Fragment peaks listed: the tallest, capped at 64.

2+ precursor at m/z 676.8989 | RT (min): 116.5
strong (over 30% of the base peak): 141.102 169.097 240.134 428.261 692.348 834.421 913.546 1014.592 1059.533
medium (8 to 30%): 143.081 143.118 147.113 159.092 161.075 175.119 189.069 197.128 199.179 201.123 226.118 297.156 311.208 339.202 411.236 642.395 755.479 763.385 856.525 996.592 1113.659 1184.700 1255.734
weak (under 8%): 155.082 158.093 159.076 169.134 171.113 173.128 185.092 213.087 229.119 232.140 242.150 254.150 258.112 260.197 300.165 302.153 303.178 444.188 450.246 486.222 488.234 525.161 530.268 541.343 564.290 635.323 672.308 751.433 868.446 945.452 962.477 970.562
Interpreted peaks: y1+ +R 175.119; y2+ +G 232.140; y4+ +PV 428.261; y5+ +I 541.343; y6+ +T 642.395; y7+ +L 755.479; y8+ +T 856.525; y9+ +G 913.546; y10+ +T 1014.592; y11+ +V 1113.659; y12+ +A 1184.700; y13+ +A 1255.734; b2+ +PA 169.097; b3+ +A 240.134; b4+ +V 339.202; y1-NH3+ 158.093; y4-NH3+ 411.236; y10-H2O+ 996.592; a2+ 141.102; a4+ 311.208; int(AA) 143.081; int(AV-CO) 143.118; int(TG) 159.076; int(PV-CO) 169.134; int(AV) 171.113; int(VT-CO) 173.128; int(PV) 197.128; int(VT) 201.123; int(AAV) 242.150; int(PVG) 254.150
Interpretation: PAAVTGTLTIPVGR
Reliability: very strong, 99%
Also possible: -
Precursor mass error: +0.7 ppm | Matched intensity: 64% | Backbone bonds with an ion: 12 of 13 | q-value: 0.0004 | From protein: Aspartate-semialdehyde dehydrogenase (asd, Q1LKH8) | Order not fixed by the main ion series: P11-V12

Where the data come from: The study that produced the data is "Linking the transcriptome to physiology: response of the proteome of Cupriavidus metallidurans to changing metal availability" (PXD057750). In terms of species, the sample is from Cupriavidus metallidurans CH34. Sample conditions: medium: Tris-buffered mineral salt medium with sodium gluconate. The digesting enzyme was trypsin. Mass spectrometer Orbitrap Exploris 480, fragmentation HCD.